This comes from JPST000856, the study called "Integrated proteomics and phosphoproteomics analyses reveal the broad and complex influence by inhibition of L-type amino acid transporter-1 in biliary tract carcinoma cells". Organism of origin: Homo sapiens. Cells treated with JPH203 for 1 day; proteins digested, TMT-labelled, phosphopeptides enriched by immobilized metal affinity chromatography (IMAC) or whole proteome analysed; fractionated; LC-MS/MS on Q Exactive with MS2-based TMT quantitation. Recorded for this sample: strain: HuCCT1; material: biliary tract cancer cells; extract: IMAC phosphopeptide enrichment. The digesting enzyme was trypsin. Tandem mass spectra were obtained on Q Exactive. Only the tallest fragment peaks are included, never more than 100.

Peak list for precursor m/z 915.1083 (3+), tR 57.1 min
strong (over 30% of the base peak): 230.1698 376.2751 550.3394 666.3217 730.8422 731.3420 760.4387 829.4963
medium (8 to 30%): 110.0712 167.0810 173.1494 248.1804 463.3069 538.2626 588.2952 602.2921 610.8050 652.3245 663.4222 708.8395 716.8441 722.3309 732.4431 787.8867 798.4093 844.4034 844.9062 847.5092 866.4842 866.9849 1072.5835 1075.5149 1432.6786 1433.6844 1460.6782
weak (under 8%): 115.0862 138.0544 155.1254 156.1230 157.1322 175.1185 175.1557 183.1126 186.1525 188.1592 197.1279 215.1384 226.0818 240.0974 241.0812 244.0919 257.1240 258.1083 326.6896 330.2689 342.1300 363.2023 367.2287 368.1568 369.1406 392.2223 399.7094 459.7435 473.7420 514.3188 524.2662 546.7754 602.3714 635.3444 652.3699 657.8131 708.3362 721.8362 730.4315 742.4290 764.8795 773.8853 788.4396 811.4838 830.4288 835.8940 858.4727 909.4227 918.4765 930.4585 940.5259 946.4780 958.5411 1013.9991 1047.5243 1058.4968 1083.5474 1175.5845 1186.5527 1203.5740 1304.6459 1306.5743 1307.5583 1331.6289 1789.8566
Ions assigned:
whole tag 230.1698
b9^2 iso1 731.3420
y3 550.3394
b9^2 730.8422
y6-H3PO4 829.4963
y1 376.2751
b8^2 666.3217
b7^2 602.2921
b6^2 538.2626
y2 463.3069
y4 663.4222
b11^2 iso1 844.9062
y5-H3PO4 732.4431
b6 1075.5149
immonium H 110.0712
b11^2 844.4034
b9 1460.6782
a9 iso1 1433.6844
y8-H3PO4 1072.5835
b9-NH3^2 722.3309
a9 1432.6786
b4-NH3 798.4093
b6-NH3 1058.4968
b8-NH3^2 657.8131
a7 1175.5845
b7 1203.5740
b8 1331.6289
b1 367.2287
internal NE-H2O 226.0818
internal NE 244.0919
b3 652.3699
y7-H3PO4 958.5411
b4-NH3^2 399.7094
internal EQ 258.1083
b9-H2O^2 721.8362
b5 946.4780
internal EQ-H2O 240.0974
b3-NH3 635.3444
a6 1047.5243
b11-NH3^2 835.8940
a5 918.4765
b7-NH3 1186.5527
b5^2 473.7420
internal QQ 257.1240
y5 830.4288
b3^2 326.6896
Candidates:
1. (tmt)-HREYMEQQEINEPS(ph)LSSK(tmt): 99%
PTMs: a TMT 6/10/11-plex tag on the N-terminus, phosphorylation on S14 and a TMT 6/10/11-plex tag on K18 | Formula: C108[13C]8H186N29[15N]2O41PS | Calculated monoisotopic mass: 2742.3090 Da | Explained intensity: 61% | Backbone bonds with an ion: 13 of 17 | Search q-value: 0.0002 | Organism: Homo sapiens